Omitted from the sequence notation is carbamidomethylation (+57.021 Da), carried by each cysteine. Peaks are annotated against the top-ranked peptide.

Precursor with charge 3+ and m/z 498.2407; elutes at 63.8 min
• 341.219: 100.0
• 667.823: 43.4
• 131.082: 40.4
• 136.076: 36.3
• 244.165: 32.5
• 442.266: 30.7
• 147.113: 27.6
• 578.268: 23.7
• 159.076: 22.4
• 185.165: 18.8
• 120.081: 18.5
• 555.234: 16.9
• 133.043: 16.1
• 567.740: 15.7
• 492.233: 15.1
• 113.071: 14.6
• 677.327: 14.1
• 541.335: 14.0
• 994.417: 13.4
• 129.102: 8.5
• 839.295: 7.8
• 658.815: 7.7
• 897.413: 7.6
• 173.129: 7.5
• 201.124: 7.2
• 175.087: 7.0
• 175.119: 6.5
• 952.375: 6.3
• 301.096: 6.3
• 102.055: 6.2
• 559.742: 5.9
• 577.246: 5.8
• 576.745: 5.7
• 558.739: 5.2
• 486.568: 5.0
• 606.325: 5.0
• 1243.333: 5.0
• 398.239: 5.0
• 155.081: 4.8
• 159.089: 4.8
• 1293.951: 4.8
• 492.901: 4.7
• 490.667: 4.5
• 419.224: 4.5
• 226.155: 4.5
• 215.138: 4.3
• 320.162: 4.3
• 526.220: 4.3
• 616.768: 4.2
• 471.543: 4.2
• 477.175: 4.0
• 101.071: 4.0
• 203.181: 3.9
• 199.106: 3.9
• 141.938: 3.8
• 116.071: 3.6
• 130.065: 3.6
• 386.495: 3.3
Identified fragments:
Q immonium	101.071
y1-H2O	129.102
a2	131.082
C(cam) immonium	133.043
y1	147.113
internal GP	155.081
b2	159.076
internal SI-CO	173.129
internal TP	199.106
internal SI	201.124
y2-H2O	226.155
y2	244.165
b3-H2O	301.096
y3	341.219
y4	442.266
p-H2O(3+)	492.233
y5	541.335
y12-H2O(2+)	658.815
y12(2+)	667.823
b8	839.295
b9	952.375
Best match: GTCEQGPSIVTPPK + a sodium ion in place of a proton (+21.982 Da) (site open) 0.90
Neutral mass: 1491.700 Da

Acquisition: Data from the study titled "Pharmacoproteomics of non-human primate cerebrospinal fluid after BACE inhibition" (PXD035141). This sample is of Macaca mulatta origin. Sample details: material: cerebrospinal fluid. The digestion used trypsin. Data were collected with HCD fragmentation on Q Exactive.